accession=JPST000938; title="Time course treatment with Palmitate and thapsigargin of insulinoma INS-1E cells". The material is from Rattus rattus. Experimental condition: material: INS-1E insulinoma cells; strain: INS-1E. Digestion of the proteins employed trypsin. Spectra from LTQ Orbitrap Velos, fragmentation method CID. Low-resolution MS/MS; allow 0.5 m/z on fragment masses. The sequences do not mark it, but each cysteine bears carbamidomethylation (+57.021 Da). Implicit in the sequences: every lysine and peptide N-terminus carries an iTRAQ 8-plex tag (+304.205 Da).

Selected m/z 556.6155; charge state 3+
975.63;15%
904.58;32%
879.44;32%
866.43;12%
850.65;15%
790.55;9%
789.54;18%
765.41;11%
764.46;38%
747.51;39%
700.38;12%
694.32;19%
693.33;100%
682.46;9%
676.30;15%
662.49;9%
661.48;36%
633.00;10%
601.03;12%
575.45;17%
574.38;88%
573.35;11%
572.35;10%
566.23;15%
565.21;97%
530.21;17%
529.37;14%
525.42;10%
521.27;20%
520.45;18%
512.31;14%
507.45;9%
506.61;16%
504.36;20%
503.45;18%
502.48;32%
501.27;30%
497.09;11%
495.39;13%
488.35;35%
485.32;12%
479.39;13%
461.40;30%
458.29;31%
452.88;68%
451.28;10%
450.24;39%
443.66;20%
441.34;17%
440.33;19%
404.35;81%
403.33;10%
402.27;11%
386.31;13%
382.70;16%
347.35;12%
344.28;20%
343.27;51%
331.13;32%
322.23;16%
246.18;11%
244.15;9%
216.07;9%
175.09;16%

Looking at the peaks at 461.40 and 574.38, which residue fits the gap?
The gap amounts to 112.98; the matching residue is leucine or isoleucine (L/I) at residue mass 113.08.

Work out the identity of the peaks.
175.09  y1
322.23  y2
450.24  y3
565.21  y4
693.33  y5
347.35  y5^2
764.46  y6
382.70  y6^2
879.44  y7
440.33  y7^2
504.36  y8^2
633.00  y11^2
404.35  b1
461.40  b2
574.38  b3
661.48  b4
789.54  b5
904.58  b6
452.88  b6^2
975.63  b7
488.35  b7^2
747.51  b11^2
676.30  y5-NH3
479.39  b7-H2O^2
601.03  b9-H2O^2
451.28  y3 13C
566.23  y4 13C
575.45  b3 13C
662.49  b4 13C
694.32  y5 13C
765.41  y6 13C
790.55  b5 13C

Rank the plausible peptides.
* VGLSQDAQDQM[Oxidation]R, 0.99